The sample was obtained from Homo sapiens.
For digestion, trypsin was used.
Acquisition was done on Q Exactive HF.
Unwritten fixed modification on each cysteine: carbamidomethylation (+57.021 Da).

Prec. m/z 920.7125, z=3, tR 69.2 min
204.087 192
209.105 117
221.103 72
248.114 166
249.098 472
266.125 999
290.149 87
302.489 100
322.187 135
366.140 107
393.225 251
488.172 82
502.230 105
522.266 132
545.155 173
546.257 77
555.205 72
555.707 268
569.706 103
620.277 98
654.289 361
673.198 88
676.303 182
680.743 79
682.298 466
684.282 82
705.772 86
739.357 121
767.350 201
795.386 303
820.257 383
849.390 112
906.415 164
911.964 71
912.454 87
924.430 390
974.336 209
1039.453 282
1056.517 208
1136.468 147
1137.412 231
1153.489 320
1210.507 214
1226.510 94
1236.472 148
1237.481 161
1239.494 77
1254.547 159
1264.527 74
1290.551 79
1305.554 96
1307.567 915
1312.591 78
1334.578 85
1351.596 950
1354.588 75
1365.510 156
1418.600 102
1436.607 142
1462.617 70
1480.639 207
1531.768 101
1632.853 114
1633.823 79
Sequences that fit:
1) HQPQEFPTYVEPTNDEICEAFR with an iron(III) ion in place of three protons (+52.911 Da); the site is not settled | strong
Fragment matches: 266.125 [b2+], 1351.596 [y11+], 249.098 [b2-NH3+], 682.298 [y5+], 924.430 [y7+], 820.257 [b6+], 1153.489 [y9+], 795.386 [y6+], 1039.453 [y8+], 393.225 [y3+], 1480.639 [y12+], 676.303 [y11++], 248.114 [b2-H2O+], 906.415 [y7-H2O+], 1254.547 [y10+], 1136.468 [y9-NH3+], 322.187 [y2+], 522.266 [y4+], 673.198 [b5+], 1334.578 [y11-NH3+], 1239.494 [y20-NH3++], 1462.617 [y12-H2O+]